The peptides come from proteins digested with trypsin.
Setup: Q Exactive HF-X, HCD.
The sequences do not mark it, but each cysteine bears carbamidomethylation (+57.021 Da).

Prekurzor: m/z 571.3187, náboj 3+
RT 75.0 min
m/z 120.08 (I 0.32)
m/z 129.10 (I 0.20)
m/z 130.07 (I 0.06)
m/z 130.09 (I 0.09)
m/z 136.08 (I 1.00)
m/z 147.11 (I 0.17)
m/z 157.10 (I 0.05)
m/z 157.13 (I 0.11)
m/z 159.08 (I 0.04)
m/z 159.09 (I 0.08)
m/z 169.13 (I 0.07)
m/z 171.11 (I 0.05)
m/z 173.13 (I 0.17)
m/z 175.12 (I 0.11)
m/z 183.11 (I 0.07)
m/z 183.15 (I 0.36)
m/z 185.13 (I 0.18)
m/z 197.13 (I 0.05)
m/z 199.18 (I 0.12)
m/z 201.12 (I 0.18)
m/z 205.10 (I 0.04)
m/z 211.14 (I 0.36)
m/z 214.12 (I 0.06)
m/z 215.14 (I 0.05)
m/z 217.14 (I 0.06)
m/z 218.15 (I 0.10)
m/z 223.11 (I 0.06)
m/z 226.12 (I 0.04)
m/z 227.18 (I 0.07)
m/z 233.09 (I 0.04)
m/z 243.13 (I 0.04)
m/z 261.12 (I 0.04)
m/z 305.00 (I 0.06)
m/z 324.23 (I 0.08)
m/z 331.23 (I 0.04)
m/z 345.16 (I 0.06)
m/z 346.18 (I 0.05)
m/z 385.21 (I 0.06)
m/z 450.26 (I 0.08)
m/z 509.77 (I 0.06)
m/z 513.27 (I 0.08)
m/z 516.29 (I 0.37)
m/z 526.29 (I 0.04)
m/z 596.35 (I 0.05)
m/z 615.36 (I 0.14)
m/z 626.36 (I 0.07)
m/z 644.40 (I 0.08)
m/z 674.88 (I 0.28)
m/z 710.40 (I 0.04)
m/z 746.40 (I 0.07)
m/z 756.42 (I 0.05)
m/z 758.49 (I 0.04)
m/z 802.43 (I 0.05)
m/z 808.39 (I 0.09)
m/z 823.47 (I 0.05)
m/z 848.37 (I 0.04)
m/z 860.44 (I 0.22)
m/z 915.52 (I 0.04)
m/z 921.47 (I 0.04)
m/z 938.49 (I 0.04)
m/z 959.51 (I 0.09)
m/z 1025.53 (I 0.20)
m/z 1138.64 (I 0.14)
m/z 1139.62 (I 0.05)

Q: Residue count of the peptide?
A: Peptide length = 15 residues.

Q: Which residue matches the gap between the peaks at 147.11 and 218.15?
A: Peak-to-peak difference 71.04; matches alanine (A), residue mass 71.04.

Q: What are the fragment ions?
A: 147.11 -> y_1 +K, 218.15 -> y_2 +A, 331.23 -> y_3 +I, 596.35 -> y_5 +HQ, 710.40 -> y_6 +N, 823.47 -> y_7 +L, 938.49 -> y_8 +D, 1025.53 -> y_9 +S, 513.27 -> y_9²⁺, 1138.64 -> y_10 +L, 626.36 -> y_11²⁺ +L, 674.88 -> y_12²⁺ +P, 450.26 -> y_12³⁺, 756.42 -> y_13²⁺ +Y, 201.12 -> b_2 +LS, 129.10 -> y_1-H2O, 130.09 -> y_1-NH3, 921.47 -> y_8-NH3, 183.11 -> b_2-H2O, 346.18 -> b_3-H2O, 173.13 -> a_2, 157.13 -> int IA-CO, 183.15 -> int PL-CO, 185.13 -> int IA, 199.18 -> int LL-CO, 211.14 -> int PL, 227.18 -> int LL, 261.12 -> int YP, 324.23 -> int PLL, 526.29 -> int PLLSD, 136.08 -> Imm-Y

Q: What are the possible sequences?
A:
1. LSYPLLSDLNHQIAK (99%)